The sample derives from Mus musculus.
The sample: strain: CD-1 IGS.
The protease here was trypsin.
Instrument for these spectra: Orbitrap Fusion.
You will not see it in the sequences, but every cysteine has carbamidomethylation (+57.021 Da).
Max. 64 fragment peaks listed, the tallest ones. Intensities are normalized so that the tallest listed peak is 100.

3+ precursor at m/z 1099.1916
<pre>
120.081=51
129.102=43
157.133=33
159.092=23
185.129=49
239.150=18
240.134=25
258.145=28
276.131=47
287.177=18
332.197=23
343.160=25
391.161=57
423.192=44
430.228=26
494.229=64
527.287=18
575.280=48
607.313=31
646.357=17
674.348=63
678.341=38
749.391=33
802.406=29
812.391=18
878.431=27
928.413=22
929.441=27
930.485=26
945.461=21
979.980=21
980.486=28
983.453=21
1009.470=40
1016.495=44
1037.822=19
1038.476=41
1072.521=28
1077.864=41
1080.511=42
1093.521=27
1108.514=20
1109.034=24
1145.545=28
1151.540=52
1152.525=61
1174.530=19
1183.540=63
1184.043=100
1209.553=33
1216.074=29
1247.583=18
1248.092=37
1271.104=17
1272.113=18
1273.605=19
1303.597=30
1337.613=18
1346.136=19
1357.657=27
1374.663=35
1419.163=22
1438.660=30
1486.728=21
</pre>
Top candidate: ALFQDVQKPSQDEWGKTQEAMEAALAM(ox)EK, 0.99
Molecular formula: C142H223N37O49S2; Calculated mass: 3294.5537 Da; Bond coverage: 20 of 28; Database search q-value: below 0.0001; Order not fixed by the main ion series: A1-L2, Q4-D5, P9-D12, G15-K16, M27-K29
What each peak is: immonium F 120.081 | y1-H2O+ 129.102 | a2+ 157.133 | immonium W 159.092 | b2+ 185.129 | y2-H2O+ 258.145 | b3+ 332.197 | internal-QDV 343.160 | internal-FQD 391.161 | y3+ 423.192 | y4-CH4SO+ 430.228 | y4+ 494.229 | b5+ 575.280 | y5+ 607.313 | a6+ 646.357 | b6+ 674.348 | y6+ 678.341 | y7+ 749.391 | b7+ 802.406 | y15++ 812.391 | y8+ 878.431 | b17++ 979.980 | b17++ isotope 980.486 | y9+ 1009.470 | y27+++ 1037.822 | precursor-CH4SO+++ 1077.864 | y10+ 1080.511 | precursor-NH3+++ 1093.521 | y11-CH4SO+ 1145.545 | y21-CH4SO++ 1151.540 | y21-H2O++ 1174.530 | y21++ 1183.540 | y21++ isotope 1184.043 | y11+ 1209.553 | y22++ 1247.583 | y22++ isotope 1248.092 | y12-CH4SO+ 1273.605 | y12+ 1337.613 | b12+ 1357.657 | y13-CH4SO+ 1374.663 | y13+ 1438.660 | b13+ 1486.728